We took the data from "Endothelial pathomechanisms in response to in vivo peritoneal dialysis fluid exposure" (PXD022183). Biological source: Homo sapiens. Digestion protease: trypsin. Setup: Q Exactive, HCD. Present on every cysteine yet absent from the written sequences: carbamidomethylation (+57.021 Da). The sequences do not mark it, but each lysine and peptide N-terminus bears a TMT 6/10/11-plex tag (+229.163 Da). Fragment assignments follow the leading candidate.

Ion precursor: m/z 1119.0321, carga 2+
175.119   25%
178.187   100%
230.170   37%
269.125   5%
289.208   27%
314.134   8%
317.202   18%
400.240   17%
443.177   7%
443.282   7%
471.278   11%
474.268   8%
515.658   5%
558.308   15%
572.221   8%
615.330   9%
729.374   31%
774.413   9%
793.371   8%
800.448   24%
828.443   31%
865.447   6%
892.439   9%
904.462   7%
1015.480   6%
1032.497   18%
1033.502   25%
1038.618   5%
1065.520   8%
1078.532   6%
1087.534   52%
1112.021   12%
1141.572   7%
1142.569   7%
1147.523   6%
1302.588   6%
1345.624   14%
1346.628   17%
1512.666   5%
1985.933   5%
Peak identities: 175.119 [y1], 474.268 [y4], 774.413 [y7], 1032.497 [y9], 1147.523 [y10], 1345.624 [y12], 317.202 [b1], 793.371 [b7], 892.439 [b8], 400.240 [b2-CH4SO], 471.278 [b3-CH4SO], 558.308 [b4-CH4SO], 615.330 [b5-CH4SO], 729.374 [b7-CH4SO], 828.443 [b8-CH4SO], 1141.572 [b11-CH4SO], 289.208 [a1], 314.134 [int. PTD], 443.177 [int. PTDE], 572.221 [int. PTDEE], 230.170 [whole tag], 1142.569 [b11-CH4SO+i], 1346.628 [y12+i]
Plausible peptides:
#1 SM[Oxidation]ASGGGVPTDEEQATGLER, probability 0.90
Chemical formula: C87[13C]4H150N25[15N]O37S | Theoretical neutral mass: 2236.0480 Da | Explained intensity: 55% | Backbone bonds with an ion: 8 of 19 | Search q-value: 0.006 | From protein: Cytochrome c oxidase subunit 5B, mitochondrial (COX5B, P10606) | Species: Homo sapiens | Neutral mass: 2236.050 Da | Residues whose order the peaks leave open: M2-G7, P9-T10, Q14-T16, G17-E19